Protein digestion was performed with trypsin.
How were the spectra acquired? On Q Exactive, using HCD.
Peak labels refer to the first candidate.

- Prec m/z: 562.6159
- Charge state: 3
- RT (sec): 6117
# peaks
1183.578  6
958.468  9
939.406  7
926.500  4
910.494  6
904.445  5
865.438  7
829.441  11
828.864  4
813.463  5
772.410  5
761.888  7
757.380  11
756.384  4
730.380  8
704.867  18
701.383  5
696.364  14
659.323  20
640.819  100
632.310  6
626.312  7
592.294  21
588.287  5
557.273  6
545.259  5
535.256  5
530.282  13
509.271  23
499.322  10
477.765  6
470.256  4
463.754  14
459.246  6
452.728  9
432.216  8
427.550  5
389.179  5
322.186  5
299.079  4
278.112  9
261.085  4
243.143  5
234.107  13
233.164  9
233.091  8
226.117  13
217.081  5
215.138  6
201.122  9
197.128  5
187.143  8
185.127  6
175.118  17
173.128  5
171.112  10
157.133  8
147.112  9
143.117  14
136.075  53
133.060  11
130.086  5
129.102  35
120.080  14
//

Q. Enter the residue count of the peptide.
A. Length: 14 residues.

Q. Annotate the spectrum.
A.
y1+ +R: 175.118
y2+ +F: 322.186
y3+ +H: 459.246
y4+ +A: 530.282
y5+ +E: 659.323
y6+ +L: 772.410
y8+ +EG: 958.468
y10+ +PQ: 1183.578
y10++: 592.294
y11++ +P: 640.819
y11+++: 427.550
y12++ +K: 704.867
y13++ +N: 761.888
b2+ +YN: 278.112
y9-NH3++: 535.256
y11-NH3++: 632.310
b2-NH3+: 261.085
b3-NH3+: 389.179
int GL-CO: 143.117
int GL: 171.112
int PQ: 226.117
int NK: 243.143
immonium F: 120.080
immonium Y: 136.075

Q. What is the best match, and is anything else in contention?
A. YNKPPQEGLEAHFR
Confidence: confident